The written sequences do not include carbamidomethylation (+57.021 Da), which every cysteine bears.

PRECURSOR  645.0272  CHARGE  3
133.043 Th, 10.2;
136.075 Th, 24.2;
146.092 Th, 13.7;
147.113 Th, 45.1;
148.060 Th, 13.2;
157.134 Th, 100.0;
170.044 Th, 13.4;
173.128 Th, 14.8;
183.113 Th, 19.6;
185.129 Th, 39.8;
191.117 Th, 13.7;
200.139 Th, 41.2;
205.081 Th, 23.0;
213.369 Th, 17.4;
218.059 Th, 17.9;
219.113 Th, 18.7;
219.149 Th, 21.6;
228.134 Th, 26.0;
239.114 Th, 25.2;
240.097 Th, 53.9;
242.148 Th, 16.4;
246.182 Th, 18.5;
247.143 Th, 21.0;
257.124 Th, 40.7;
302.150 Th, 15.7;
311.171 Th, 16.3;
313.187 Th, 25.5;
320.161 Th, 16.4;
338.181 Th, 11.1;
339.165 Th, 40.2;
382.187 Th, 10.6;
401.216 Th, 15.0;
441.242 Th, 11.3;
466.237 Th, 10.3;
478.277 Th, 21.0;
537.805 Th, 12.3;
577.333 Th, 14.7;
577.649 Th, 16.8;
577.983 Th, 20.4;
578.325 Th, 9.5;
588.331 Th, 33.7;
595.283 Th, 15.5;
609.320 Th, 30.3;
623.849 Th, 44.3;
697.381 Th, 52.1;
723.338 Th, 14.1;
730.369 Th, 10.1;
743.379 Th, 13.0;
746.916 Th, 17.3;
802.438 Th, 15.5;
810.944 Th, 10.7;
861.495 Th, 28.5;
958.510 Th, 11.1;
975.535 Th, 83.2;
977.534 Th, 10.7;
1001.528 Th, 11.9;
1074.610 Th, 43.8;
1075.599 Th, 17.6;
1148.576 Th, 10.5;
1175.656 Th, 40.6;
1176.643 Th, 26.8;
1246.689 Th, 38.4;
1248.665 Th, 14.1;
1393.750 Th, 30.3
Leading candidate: ALQQVFATVNGARPYAVK, probability 99%
Modifications: none; Molecular formula: C88H141N25O24; Intensity explained: 63%; Bonds covered: 12 of 17; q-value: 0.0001; Protein: Uncharacterized protein (DPMN_163179, A0A9D4ERL0); Protein positions: 274-291; Organism: Dreissena polymorpha; Observed mass: 1932.060 Da
Peak labels: 136.075 (Imm-Y), 147.113 (y1), 157.134 (a2), 185.129 (b2), 191.117 (internal FA-CO), 200.139 (internal QV-CO), 219.113 (internal FA), 219.149 (internal VF-CO), 228.134 (internal QV), 242.148 (internal LQ), 246.182 (y2), 247.143 (internal VF), 257.124 (internal QQ), 302.150 (internal FAT-H2O), 313.187 (b3), 320.161 (internal FAT), 441.242 (b4), 537.805 (y10^2), 577.333 (y5), 588.331 (y11^2), 623.849 (y12^2), 697.381 (y13^2), 746.916 (y14^2), 802.438 (y15-NH3^2), 810.944 (y15^2), 861.495 (y8), 958.510 (y9-NH3), 975.535 (y9), 1074.610 (y10), 1175.656 (y11), 1246.689 (y12), 1393.750 (y13)

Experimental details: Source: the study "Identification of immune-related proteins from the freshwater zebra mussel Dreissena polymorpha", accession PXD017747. Biological source: Dreissena polymorpha. Protein cleavage by trypsin. Recorded on Q Exactive HF.